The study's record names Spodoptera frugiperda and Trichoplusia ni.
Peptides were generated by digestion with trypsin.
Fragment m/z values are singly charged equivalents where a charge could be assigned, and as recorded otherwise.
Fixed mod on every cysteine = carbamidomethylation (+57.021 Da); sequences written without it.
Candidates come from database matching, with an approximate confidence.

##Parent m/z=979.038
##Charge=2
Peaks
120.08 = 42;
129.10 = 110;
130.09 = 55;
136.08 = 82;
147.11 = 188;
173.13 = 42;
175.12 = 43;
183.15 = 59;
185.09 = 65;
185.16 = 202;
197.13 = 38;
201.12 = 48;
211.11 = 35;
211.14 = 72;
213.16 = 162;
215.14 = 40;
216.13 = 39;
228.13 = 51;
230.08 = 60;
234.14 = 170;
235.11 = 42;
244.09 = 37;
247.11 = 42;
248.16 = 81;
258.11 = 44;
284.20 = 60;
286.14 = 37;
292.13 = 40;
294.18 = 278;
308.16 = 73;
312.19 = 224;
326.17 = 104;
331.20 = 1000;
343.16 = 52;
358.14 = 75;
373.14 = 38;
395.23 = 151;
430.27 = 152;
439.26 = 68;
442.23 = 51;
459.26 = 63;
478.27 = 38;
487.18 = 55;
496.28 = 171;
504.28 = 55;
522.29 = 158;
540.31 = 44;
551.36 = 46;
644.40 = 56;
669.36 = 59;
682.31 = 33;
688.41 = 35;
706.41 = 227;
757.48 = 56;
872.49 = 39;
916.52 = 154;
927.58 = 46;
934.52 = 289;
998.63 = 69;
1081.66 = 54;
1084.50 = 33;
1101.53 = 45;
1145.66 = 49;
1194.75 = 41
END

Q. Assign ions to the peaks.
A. 147.11 -> y1 +K | 234.14 -> y2 +S | 331.20 -> y3 +P | 430.27 -> y4 +V | 644.40 -> y6 +TL | 757.48 -> y7 +L | 998.63 -> y10 +AAV | 1145.66 -> y11 +M(+15.99) | 213.16 -> b2 +VL | 442.23 -> b4 +ND | 1101.53 -> b10 | 129.10 -> y1-H2O | 130.09 -> y1-NH3 | 216.13 -> y2-H2O | 1081.66 -> y11-CH4SO | 1194.75 -> y12-CH4SO | 682.31 -> b6-NH3 | 1084.50 -> b10-NH3 | 185.16 -> a2 | 284.20 -> int AVL | 343.16 -> int LND | 358.14 -> int NDQ | 373.14 -> int DQE | 487.18 -> int NDQE

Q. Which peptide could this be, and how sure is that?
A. VLNDQELM(+15.99)AAVLTLVPSK - 99%

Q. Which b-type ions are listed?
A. b2, b4 and b10.